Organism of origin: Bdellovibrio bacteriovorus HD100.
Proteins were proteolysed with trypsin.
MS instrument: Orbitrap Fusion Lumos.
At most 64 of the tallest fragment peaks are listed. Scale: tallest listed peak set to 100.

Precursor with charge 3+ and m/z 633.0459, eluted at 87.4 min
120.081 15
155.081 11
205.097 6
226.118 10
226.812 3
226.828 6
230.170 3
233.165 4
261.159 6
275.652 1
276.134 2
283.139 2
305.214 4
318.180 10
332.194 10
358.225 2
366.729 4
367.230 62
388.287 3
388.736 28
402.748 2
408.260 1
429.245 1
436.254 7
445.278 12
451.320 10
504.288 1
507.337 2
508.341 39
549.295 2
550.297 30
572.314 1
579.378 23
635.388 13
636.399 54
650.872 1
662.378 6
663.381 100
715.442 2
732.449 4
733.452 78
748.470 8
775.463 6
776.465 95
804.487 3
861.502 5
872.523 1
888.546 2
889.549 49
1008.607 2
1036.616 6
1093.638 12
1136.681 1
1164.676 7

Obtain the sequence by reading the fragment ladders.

Precursor m/z = 633.0459, charge = 3+, neutral mass = 1896.116 Da.

y series, reading in from the C-terminus, initial value water plus a proton (19.018):
y1 451.320: +432.302 = K(+304.21)
y2 508.341: +57.021 = G
y3 579.378: +71.037 = A
y4 636.399: +57.021 = G
y5 733.452: +97.053 = P
y6 804.487: +71.035 = A
y7 861.502: +57.015 = G
From the end of the y ladder to the whole peptide (MH+): 1035.62 = a gap (residues unknown)

b series from the N-terminal end, starting value H+ (1.007):
b1 436.254: +435.247 = M with the terminal +304.21
b2 550.297: +114.043 = N
b3 663.381: +113.084 = L/I
b4 776.465: +113.084 = L/I
b5 889.549: +113.084 = L/I
b6 1036.616: +147.067 = F
b7 1093.638: +57.022 = G
b8 1164.676: +71.038 = A

The matching sequence is [TMTpro]-MNLILFGAPGAGK[TMTpro], which has a calculated mass of 1896.115 Da. The ladders do not distinguish L from I.

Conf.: 0.99
Assigned peaks: y1 451.320, y2 508.341, y3 579.378, y4 636.399, y5 733.452, y5++ 367.230, y6 804.487, y6++ 402.748, y7 861.502, b1 436.254, b2 550.297, b3 663.381, b4 776.465, b5 889.549, b6 1036.616, b7 1093.638, b8 1164.676, b5-NH3 872.523, a1 408.260, a3 635.388, a4 748.470, a8 1136.681, int PG 155.081, int FG 205.097, int GAP 226.118, int LF-CO 233.165, int LF 261.159, int FGA 276.134, int GAPG 283.139, int LFG 318.180, imm F 120.081, whole tag 305.214